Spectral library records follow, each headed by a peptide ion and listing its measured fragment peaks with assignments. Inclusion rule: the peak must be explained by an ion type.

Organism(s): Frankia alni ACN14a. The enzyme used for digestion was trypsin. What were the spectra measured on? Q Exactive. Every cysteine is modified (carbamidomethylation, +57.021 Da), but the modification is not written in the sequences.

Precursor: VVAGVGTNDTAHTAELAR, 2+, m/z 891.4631
171.149 | 0.40 a2
175.119 | 0.25 y1
199.144 | 0.40 b2
228.134 | 0.19 int VAG
246.156 | 0.10 y2
270.181 | 0.09 b3
285.154 | 0.02 int AGVG
299.207 | 0.17 a4
327.202 | 0.52 b4
359.240 | 0.15 y3
398.276 | 0.14 a5
426.272 | 0.09 b5
485.264 | 0.02 y9++
488.283 | 0.09 y4
559.320 | 0.15 y5
566.333 | 0.02 b7-H2O
599.794 | 0.06 y11++
650.320 | 0.08 y12++
660.367 | 0.24 y6
669.824 | 0.16 y13-H2O++
678.828 | 0.41 y13++
728.363 | 0.17 y14++
747.867 | 0.06 y15-H2O++
748.370 | 0.08 y15-H2O++ iso1
756.874 | 0.38 y15++
783.388 | 0.23 y16-H2O++
792.393 | 0.64 y16++
797.426 | 0.38 y7
833.421 | 0.08 y17-NH3++
841.931 | 0.07 y17++
868.464 | 0.23 y8
882.457 | 0.22 precursor-H2O++
969.512 | 0.36 y9
1084.535 | 0.24 y10
1198.584 | 0.33 y11
1299.636 | 0.25 y12
1338.650 | 0.10 y13-H2O
1339.633 | 0.17 y13-NH3
1356.650 | 1.00 y13
1455.721 | 0.09 y14
1512.739 | 0.20 y15
1583.775 | 0.25 y16
Estimated confidence: 0.99

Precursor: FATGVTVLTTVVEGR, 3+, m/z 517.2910
120.081 | 1.00 imm. F
129.102 | 0.32 int GV-CO
157.097 | 0.07 int GV
158.092 | 0.10 y1-NH3
159.077 | 0.07 int TG
173.128 | 0.16 int VT-CO
175.119 | 0.52 y1
191.118 | 0.48 a2
201.124 | 0.20 int VT
219.113 | 0.29 b2
229.117 | 0.07 int VE
232.141 | 0.34 y2
361.183 | 0.19 y3
460.251 | 0.64 y4
559.319 | 0.42 y5
658.359 | 0.15 b7-H2O
660.368 | 0.35 y6
676.364 | 0.06 b7
761.416 | 0.39 y7
856.487 | 0.07 y8-H2O
874.497 | 0.11 y8
Estimated confidence: 0.99

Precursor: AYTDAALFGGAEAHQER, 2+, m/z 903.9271
136.076 | 0.12 imm. Y
175.119 | 0.12 y1
207.113 | 0.17 a2
217.082 | 0.05 int TD
235.108 | 0.15 b2
256.165 | 0.05 int AAL
258.109 | 0.09 int QE
288.119 | 0.14 int TDA
304.161 | 0.06 y2
336.157 | 0.04 b3
359.156 | 0.13 int TDAA
380.145 | 0.06 int YTD
432.220 | 0.08 y3
433.171 | 0.04 b4-H2O
451.183 | 0.08 b4
494.226 | 0.06 a5
504.209 | 0.10 b5-H2O
522.219 | 0.09 b5
551.260 | 0.06 y10++
565.263 | 0.05 a6
569.278 | 0.13 y4
575.246 | 0.12 b6-H2O
593.258 | 0.16 b6
607.799 | 0.04 y11++
640.318 | 0.17 y5
688.332 | 0.05 b7-H2O
706.341 | 0.07 b7
769.358 | 0.09 y6
840.392 | 0.08 y7
897.418 | 0.22 y8
954.440 | 0.90 y9
1084.476 | 0.04 y10-NH3
1101.509 | 1.00 y10
1214.592 | 0.47 y11
1285.631 | 0.26 y12
1356.675 | 0.08 y13
1471.698 | 0.06 y14
Estimated confidence: 0.99

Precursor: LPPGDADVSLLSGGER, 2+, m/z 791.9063
175.119 | 0.05 y1
183.149 | 0.26 a2
201.123 | 0.03 int SL
211.144 | 0.15 b2
270.107 | 0.02 int PGD
315.166 | 0.05 int LSGG
367.159 | 0.03 int PPGD
456.170 | 0.04 int PGDAD
505.236 | 0.04 y5
553.225 | 0.04 int PPGDAD
618.322 | 0.04 y6
686.839 | 0.17 y14++
731.403 | 0.03 y7
735.365 | 1.00 y15++
818.437 | 0.10 y8
917.506 | 0.10 y9
1032.530 | 0.06 y10
1103.568 | 0.08 y11
1218.595 | 0.03 y12
1275.620 | 0.07 y13
1372.671 | 0.57 y14
Estimated confidence: 0.99